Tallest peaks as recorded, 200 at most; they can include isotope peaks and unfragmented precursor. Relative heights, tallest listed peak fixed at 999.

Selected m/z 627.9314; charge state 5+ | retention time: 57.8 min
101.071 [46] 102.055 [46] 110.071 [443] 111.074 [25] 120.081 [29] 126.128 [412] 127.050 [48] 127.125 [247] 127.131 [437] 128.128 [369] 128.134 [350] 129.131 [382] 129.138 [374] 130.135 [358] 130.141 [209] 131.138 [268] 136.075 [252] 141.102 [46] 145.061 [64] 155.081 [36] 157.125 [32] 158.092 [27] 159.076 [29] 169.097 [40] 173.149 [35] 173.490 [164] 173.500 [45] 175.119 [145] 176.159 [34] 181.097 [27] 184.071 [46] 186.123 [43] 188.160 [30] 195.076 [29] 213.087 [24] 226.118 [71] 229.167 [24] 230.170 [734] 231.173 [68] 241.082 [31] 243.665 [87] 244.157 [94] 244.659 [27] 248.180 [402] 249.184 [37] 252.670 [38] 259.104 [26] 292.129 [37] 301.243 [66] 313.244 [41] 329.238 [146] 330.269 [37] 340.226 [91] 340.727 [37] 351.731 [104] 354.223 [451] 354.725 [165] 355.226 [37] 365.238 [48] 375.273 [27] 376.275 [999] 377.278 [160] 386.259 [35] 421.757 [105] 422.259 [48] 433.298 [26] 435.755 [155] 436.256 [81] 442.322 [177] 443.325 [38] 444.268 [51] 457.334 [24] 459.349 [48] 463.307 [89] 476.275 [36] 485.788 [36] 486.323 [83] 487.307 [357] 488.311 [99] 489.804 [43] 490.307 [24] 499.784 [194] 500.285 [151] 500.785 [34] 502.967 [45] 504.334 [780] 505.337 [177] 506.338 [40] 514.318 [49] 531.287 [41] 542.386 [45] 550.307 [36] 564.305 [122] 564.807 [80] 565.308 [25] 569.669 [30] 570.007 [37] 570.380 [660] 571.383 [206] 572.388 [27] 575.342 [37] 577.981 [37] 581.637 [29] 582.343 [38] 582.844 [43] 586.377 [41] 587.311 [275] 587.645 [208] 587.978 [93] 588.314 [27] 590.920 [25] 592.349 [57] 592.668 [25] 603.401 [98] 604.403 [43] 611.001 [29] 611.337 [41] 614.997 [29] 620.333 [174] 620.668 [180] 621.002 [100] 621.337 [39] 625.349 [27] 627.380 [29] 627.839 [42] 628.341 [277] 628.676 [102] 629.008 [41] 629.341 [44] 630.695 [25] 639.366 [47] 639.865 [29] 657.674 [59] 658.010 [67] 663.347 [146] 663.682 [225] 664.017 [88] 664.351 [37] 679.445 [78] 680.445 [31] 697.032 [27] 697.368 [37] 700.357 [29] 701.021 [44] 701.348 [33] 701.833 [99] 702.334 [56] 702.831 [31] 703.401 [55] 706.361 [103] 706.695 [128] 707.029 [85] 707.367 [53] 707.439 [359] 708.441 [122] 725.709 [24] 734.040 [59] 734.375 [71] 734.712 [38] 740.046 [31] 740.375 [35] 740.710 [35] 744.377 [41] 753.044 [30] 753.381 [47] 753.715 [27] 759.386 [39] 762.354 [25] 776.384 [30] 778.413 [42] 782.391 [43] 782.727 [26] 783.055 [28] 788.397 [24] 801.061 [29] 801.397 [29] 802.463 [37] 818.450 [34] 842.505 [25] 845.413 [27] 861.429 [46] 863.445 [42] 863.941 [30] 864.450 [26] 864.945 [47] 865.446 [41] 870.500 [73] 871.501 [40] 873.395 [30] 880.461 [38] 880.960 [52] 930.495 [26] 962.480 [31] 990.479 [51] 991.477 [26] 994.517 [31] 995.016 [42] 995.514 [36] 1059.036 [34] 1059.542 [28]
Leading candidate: [+229.1629]-VLQHYQEC[+57.0215]DK[+229.1629]VEETGSGNVQK[+229.1629]
Assignment confidence: 99%
Mass error: -2.2 ppm
Explained intensity: 73%
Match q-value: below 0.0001
Order taken from the database: C8-D9, G15-N18
Peak identities: 101.071 is immonium Q, 102.055 is immonium E, 110.071 is immonium H, 111.074 is immonium H M+1, 126.128 is reporter, 127.050 is internal-GS-H2O, 127.125 is reporter, 127.131 is reporter, 128.128 is reporter, 128.134 is reporter, 129.131 is reporter, 129.138 is reporter, 130.135 is reporter, 130.141 is reporter, 131.138 is reporter, 136.075 is immonium Y, 145.061 is internal-GS, 159.076 is internal-TG, 230.170 is intact tag, 231.173 is intact tag M+1, 244.157 is y2-NH3++, 244.659 is y2-NH3++ M+1, 252.670 is y2++, 259.104 is internal-SGN, 292.129 is internal-YQ, 301.243 is a1, 329.238 is b1, 354.223 is b4++, 354.725 is b4++ M+1, 355.226 is b4++ M+2, 376.275 is y1, 377.278 is y1 M+1, 435.755 is b5++, 436.256 is b5++ M+1, 442.322 is b2, 443.325 is b2 M+1, 457.334 is internal-K[+229.1629]V, 486.323 is y2-H2O, 487.307 is y2-NH3, 488.311 is y2-NH3 M+1, 499.784 is b6++, 500.285 is b6++ M+1, 500.785 is b6++ M+2, 504.334 is y2, 505.337 is y2 M+1, 506.338 is y2 M+2, 542.386 is a3, 564.305 is b7++, 564.807 is b7++ M+1, 565.308 is b7++ M+2, 570.380 is b3, 571.383 is b3 M+1, 572.388 is b3 M+2, 586.377 is y3-NH3, 587.311 is b10+++, 587.645 is b10+++ M+1, 587.978 is b10+++ M+2, 588.314 is b10+++ M+3, 603.401 is y3, 604.403 is y3 M+1, 620.333 is b11+++, 620.668 is b11+++ M+1, 621.002 is b11+++ M+2, 621.337 is b11+++ M+3, 663.347 is b12+++, 663.682 is b12+++ M+1, 664.017 is b12+++ M+2, 664.351 is b12+++ M+3, 679.445 is a4, 680.445 is a4 M+1, 701.833 is b9++, 702.334 is b9++ M+1, 702.831 is b9++ M+2, 706.361 is b13+++, 706.695 is b13+++ M+1, 707.029 is b13+++ M+2, 707.367 is b13+++ M+3, 707.439 is b4, 708.441 is b4 M+1, 740.046 is b14+++, 740.375 is b14+++ M+1, 740.710 is b14+++ M+2, 842.505 is a5, 870.500 is b5, 871.501 is b5 M+1, 880.461 is b10++, 880.960 is b10++ M+1, 994.517 is b12++, 995.016 is b12++ M+1, 995.514 is b12++ M+2, 1059.036 is b13++, 1059.542 is b13++ M+1

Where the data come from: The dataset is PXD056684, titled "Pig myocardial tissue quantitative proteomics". Sample source (organism): Sus scrofa domesticus. Sample conditions: strain: Large White; material: myocardial tissue. Proteins were proteolysed with trypsin. Spectra from Orbitrap Fusion, fragmentation method HCD.